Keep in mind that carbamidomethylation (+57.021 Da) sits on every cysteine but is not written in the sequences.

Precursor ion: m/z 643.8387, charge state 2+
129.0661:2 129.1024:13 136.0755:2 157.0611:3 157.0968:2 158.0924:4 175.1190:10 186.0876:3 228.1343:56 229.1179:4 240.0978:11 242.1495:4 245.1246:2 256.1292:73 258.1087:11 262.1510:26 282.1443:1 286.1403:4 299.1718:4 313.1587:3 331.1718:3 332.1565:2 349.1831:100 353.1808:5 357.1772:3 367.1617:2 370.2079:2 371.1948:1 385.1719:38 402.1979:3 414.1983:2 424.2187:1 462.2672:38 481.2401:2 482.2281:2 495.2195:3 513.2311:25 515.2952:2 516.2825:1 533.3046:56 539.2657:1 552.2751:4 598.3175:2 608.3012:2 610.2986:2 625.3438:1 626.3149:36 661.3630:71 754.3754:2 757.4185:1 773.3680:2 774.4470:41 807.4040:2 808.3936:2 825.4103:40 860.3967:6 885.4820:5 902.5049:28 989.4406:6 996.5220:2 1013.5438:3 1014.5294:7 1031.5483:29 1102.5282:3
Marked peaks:
m/z 175.1190: y1
m/z 262.1510: y2
m/z 349.1831: y3
m/z 462.2672: y4
m/z 533.3046: y5
m/z 661.3630: y6
m/z 774.4470: y7
m/z 902.5049: y8
m/z 1031.5483: y9
m/z 516.2825: y9 2+
m/z 157.0611: b2
m/z 256.1292: b3
m/z 385.1719: b4
m/z 513.2311: b5
m/z 626.3149: b6
m/z 754.3754: b7
m/z 825.4103: b8
m/z 158.0924: y1-NH3
m/z 245.1246: y2-NH3
m/z 331.1718: y3-H2O
m/z 332.1565: y3-NH3
m/z 515.2952: y5-H2O
m/z 757.4185: y7-NH3
m/z 885.4820: y8-NH3
m/z 1013.5438: y9-H2O
m/z 1014.5294: y9-NH3
m/z 367.1617: b4-H2O
m/z 495.2195: b5-H2O
m/z 608.3012: b6-H2O
m/z 807.4040: b8-H2O
m/z 129.0661: a2
m/z 228.1343: a3
m/z 357.1772: a4
m/z 598.3175: a6
m/z 129.1024: internal GV-CO
m/z 157.0968: internal GV
m/z 229.1179: internal VE
m/z 240.0978: internal EQ-H2O
m/z 242.1495: internal QL
m/z 258.1087: internal EQ
m/z 286.1403: internal GVE
m/z 353.1808: internal EQL-H2O
m/z 370.2079: internal QLQ
m/z 371.1948: internal EQL
m/z 414.1983: internal GVEQ
Candidates, best first:
1. (ac)-GGVEQLQALSSR, secure, 99%
Molecular formula: C53H91N17O20
Calculated monoisotopic mass: 1285.6626 Da
Error: +0.2 ppm
Share of listed intensity explained: 94%
Cleavages seen: 10 of 11
From protein: Connector enhancer of kinase suppressor of ras 1 (CNKSR1, Q969H4)
Location: 62-73
Protein's organism: Homo sapiens
Neutral mass: 1285.663 Da
Order not fixed by the main ion series: G1-G2

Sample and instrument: Sample from Homo sapiens. Spectra were acquired by HCD fragmentation.